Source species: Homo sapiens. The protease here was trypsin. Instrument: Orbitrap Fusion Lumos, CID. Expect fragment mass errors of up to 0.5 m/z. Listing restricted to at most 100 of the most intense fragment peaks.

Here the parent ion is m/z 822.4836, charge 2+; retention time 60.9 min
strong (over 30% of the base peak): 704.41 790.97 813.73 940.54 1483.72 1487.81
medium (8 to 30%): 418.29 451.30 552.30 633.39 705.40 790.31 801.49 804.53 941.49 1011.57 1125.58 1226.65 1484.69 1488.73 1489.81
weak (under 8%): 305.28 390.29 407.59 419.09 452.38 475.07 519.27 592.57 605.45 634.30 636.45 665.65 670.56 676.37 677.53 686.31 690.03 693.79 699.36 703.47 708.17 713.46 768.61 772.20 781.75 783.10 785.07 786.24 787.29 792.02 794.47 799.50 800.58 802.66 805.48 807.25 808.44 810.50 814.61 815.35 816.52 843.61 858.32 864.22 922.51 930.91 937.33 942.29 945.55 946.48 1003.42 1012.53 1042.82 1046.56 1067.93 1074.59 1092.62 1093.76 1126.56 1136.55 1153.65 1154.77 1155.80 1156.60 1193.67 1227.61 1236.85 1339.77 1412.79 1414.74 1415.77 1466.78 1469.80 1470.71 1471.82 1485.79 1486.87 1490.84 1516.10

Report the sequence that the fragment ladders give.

Precursor record: m/z 822.4836 | charge 2+ | neutral mass 1642.953 Da.

Stepping through the y ions from the C-terminus, beginning from water plus a proton (19.018):
y1 451.30: +432.28 = K(+304.21)
y2 552.30: +101.00 = T
y3 699.36: +147.06 = F
y? 940.54: +241.18 = perhaps L/I + Q (order unknown)
y? 1011.57: +71.03 = A
y? 1125.58: +114.01 = N
y? 1226.65: +101.07 = T
Whole peptide (MH+) minus the last y ion: 417.31 = L/I with the terminal +304.21

b series | from N-terminus | start H+ (1.007):
b1 418.29: +417.28 = L/I with the terminal +304.21
b2 519.27: +100.98 = T
b3 633.39: +114.12 = N
b4 704.41: +71.02 = A
b5 801.49: +97.08 = P
b7 945.55: +144.06 = perhaps G + S (order unknown)
b8 1092.62: +147.07 = F
b9 1193.67: +101.05 = T
Last b ion to MH+ minus water: 432.28 = K(+304.21)

What the steps support is [TMTpro]-LTNAP[144.06]FTK[TMTpro]; they leave the rest open. L = Leu or Ile.

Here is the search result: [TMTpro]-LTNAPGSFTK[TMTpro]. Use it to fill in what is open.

GS weighs 144.053, for the gap of 144.06.
Whole peptide: calculated 1642.954 Da, measured 1642.953.

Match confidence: 99%
Assignments: 940.54 [y6] | 704.41 [b4] | 813.73 [parent-H2O^2+] | 1226.65 [y9] | 418.29 [b1] | 633.39 [b3] | 1011.57 [y7] | 451.30 [y1] | 941.49 [y6 iso1] | 1125.58 [y8] | 801.49 [b5] | 705.40 [b4 iso1] | 552.30 [y2] | 699.36 [y3] | 676.37 [a4] | 1193.67 [b9] | 1092.62 [b8] | 390.29 [a1] | 519.27 [b2] | 1227.61 [y9 iso1] | 945.55 [b7] | 634.30 [b3 iso1] | 452.38 [y1 iso1] | 419.09 [b1 iso1] | 1012.53 [y7 iso1] | 922.51 [y6-H2O] | 1074.59 [b8-H2O] | 605.45 [a3] | 1093.76 [b8 iso1] | 1126.56 [y8 iso1] | 686.31 [b4-H2O] | 946.48 [b7 iso1] | 802.66 [b5 iso1]